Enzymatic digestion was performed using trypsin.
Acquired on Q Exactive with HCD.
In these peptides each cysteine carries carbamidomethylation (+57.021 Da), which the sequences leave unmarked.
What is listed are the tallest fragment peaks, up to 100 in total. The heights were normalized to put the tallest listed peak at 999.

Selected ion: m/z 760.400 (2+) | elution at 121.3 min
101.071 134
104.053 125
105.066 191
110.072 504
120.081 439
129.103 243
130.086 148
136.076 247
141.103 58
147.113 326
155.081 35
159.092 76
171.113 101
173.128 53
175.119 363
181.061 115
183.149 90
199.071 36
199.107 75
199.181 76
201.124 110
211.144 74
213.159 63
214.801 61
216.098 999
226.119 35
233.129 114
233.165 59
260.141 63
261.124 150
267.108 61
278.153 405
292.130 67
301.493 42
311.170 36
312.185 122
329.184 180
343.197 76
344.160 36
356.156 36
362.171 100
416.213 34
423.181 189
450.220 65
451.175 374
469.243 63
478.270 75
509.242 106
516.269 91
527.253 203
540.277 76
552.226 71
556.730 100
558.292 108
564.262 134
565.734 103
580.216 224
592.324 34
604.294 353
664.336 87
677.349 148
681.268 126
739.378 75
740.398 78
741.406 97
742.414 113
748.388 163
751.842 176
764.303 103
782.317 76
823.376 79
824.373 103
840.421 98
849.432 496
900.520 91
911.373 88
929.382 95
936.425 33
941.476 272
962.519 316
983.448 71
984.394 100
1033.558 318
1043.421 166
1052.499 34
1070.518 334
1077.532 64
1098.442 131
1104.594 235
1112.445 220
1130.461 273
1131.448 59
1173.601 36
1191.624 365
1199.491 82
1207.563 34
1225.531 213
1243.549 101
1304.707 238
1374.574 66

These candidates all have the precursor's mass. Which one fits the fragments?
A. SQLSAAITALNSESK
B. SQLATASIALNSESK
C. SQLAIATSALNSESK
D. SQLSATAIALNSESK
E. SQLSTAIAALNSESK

SQLSAAITALNSESK, listed as A.

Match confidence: very strong
Interpreted peaks:
y1	147.11
y4	450.22
y5	564.26
y6	677.35
y7	748.39
y8	849.43
y9	962.52
y10	1033.56
y11	1104.59
y12	1191.62
y13	1304.71
b2	216.10
b3	329.18
b4	416.21
b6	558.29
y1-H2O	129.10
y1-NH3	130.09
b2-NH3	199.07
b3-H2O	311.17
b5-H2O	469.24
b6-H2O	540.28
internal LSAA	343.20
Q immonium	101.07